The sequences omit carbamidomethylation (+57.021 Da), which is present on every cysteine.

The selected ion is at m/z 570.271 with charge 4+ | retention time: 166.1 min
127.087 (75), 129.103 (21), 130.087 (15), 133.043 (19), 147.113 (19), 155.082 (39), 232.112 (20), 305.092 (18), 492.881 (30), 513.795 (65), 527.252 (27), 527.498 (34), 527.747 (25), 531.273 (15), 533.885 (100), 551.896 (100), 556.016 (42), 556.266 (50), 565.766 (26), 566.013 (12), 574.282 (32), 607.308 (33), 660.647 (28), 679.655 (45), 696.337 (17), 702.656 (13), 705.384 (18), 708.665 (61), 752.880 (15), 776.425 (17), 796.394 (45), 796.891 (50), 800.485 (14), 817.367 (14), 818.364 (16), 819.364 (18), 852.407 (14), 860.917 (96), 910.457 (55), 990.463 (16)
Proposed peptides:
* GPSGCVESLEVTCRRADAGEK	90%
Modifications: only the fixed ones
Formula: C90H152N30O35S2
Theoretical neutral mass: 2277.0478 Da
Intensity explained: 63%
Bonds covered: 10 of 20
Taxon: Homo sapiens
What each peak is:
127.087	a2
129.103	y1-H2O
130.087	y1-NH3
133.043	imm(C(cam))
147.113	y1
155.082	b2
305.092	SGC internal
531.273	y14+++
556.016	y20++++
556.266	y20++++ isotope
565.766	parent-H2O++++
566.013	parent-NH3++++
574.282	y15+++
607.308	y16+++
660.647	y17+++
679.655	y18+++
696.337	y12++
708.665	y19+++
752.880	y13++
796.394	y14++
796.891	y14++ isotope
852.407	y15-NH3++
860.917	y15++
910.457	y16++
990.463	y17++

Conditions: organism=Homo sapiens. Experimental condition: material: colorectal tissue, microdissected cells (FFPE); clinical group: normal mucosa. The proteins were cleaved with trypsin. Note that fragmentation was by HCD.